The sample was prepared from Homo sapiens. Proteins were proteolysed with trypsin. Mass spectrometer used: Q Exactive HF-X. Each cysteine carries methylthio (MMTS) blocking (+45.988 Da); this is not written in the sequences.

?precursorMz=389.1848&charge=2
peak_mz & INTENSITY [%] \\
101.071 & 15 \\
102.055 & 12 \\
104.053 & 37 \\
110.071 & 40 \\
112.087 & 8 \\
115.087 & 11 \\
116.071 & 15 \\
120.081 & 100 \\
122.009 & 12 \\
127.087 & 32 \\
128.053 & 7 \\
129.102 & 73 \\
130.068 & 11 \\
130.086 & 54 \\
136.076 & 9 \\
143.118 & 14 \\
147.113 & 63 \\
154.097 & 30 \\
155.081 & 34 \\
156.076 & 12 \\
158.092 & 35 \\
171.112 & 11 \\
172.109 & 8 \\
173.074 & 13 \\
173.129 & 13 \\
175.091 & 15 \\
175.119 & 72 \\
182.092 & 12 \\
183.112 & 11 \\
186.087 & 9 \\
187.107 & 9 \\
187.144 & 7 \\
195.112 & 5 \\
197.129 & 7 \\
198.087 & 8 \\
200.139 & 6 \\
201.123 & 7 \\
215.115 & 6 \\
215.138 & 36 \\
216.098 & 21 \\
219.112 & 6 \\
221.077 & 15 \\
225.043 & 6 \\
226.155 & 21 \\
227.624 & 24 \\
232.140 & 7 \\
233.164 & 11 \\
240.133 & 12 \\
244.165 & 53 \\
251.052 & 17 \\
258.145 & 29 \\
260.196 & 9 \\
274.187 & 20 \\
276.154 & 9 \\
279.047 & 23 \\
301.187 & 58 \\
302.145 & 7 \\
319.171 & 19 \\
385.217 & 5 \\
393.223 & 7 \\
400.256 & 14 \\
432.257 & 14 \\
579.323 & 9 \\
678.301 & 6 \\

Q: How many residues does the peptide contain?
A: A total of 7 residues.

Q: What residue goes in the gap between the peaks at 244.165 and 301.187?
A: A residue mass of 57.021, that of glycine (G), matches the observed gap of 57.022.

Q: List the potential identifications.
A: VCEVGPK, 98%

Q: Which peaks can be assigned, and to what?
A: y1 147.113, y2 244.165, y3 301.187, y4 400.256, y6 678.301, y1-H2O 129.102, y1-NH3 130.086, y2-H2O 226.155, a2 221.077, imm(E) 102.055

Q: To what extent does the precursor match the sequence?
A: The calculated m/z equals 389.1853; accordingly, the error equals -1.3 ppm.